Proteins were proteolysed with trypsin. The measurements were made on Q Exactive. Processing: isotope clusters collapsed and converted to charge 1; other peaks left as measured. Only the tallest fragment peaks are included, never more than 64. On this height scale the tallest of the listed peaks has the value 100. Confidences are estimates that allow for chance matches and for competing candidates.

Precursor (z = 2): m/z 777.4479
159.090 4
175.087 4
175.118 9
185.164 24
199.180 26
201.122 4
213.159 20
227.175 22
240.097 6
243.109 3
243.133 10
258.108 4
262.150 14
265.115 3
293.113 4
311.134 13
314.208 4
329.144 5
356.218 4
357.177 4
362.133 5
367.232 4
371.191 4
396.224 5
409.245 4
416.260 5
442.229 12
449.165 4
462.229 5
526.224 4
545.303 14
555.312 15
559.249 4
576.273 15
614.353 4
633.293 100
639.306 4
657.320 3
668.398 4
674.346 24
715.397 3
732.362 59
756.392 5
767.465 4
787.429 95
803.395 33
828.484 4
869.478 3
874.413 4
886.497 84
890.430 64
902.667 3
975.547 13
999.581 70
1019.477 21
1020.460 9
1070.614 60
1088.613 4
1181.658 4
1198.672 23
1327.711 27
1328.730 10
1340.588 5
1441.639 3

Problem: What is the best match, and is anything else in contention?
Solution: LLEQALVIEEQLR
Confidence: 99%

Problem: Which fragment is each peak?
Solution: 175.118 is y1; 185.164 is int LV-CO; 199.180 is a2; 213.159 is int LV; 227.175 is b2; 240.097 is int EQ-H2O; 243.133 is int LE; 258.108 is int EQ; 311.134 is int EQA-H2O; 329.144 is int EQA; 356.218 is b3; 371.191 is int LEQ; 416.260 is y3; 442.229 is int LEQA; 545.303 is y4; 555.312 is b5; 657.320 is y5-NH3; 668.398 is b6; 674.346 is y5; 767.465 is b7; 787.429 is y6; 869.478 is y7-NH3; 886.497 is y7; 999.581 is y8; 1070.614 is y9; 1181.658 is y10-NH3; 1198.672 is y10; 1327.711 is y11

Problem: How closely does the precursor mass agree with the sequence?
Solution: The calculated m/z comes out at 777.4485, for an error of -0.8 ppm.

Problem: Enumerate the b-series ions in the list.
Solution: b2, b3, b5, b6 and b7.

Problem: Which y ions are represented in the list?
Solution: y1, y3, y4, y5, y6, y7, y8, y9, y10 and y11.